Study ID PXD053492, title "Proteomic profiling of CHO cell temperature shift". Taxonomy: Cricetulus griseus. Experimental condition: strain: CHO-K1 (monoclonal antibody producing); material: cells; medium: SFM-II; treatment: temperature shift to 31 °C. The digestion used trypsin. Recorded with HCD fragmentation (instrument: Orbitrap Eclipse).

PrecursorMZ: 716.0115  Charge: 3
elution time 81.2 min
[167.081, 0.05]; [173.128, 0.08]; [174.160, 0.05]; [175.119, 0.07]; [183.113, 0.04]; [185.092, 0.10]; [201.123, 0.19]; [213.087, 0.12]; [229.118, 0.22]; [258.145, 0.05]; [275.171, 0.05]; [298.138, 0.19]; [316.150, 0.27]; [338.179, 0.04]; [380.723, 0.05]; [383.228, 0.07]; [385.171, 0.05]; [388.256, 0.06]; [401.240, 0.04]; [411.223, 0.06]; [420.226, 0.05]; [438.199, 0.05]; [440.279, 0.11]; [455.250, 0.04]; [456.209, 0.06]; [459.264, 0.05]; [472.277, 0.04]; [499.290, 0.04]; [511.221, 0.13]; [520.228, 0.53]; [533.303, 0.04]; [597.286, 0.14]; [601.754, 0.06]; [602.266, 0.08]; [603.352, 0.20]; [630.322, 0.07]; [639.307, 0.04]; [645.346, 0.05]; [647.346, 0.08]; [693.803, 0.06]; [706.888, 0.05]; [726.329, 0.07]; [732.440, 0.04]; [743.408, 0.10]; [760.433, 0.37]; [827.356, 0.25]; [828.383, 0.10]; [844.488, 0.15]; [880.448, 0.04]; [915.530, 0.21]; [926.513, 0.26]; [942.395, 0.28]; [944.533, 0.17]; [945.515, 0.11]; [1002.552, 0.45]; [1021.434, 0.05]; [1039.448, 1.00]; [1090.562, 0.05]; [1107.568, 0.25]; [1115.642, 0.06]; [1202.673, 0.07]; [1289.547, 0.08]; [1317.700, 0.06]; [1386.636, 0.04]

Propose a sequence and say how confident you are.
1) KYQLNLPSYPDTEC(+57.02)VYR (confidence 0.99)

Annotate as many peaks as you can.
167.081 -> internal-PS-H2O | 175.119 -> y1 | 185.092 -> internal-PS | 213.087 -> internal-PD | 338.179 -> y2 | 380.723 -> b6 2+ | 420.226 -> b3 | 511.221 -> y8-H2O 2+ | 520.228 -> y8 2+ | 533.303 -> b4 | 597.286 -> y4 | 601.754 -> y9 2+ | 630.322 -> b5-NH3 | 647.346 -> b5 | 693.803 -> y11 2+ | 726.329 -> y5 | 732.440 -> a6 | 743.408 -> b6-NH3 | 760.433 -> b6 | 827.356 -> y6 | 926.513 -> b8-H2O | 942.395 -> y7 | 944.533 -> b8 | 1021.434 -> y8-H2O | 1039.448 -> y8 | 1090.562 -> b9-NH3 | 1107.568 -> b9 | 1289.547 -> y10
Probable co-eluting peptide: IDSLSAQLSQLQK [z=2] - 229.118 -> b2 | 275.171 -> y2 | 316.150 -> b3 | 388.256 -> y3 | 844.488 -> y7 | 915.530 -> y8 | 1002.552 -> y9 | 1115.642 -> y10 | 1202.673 -> y11 | 1317.700 -> y12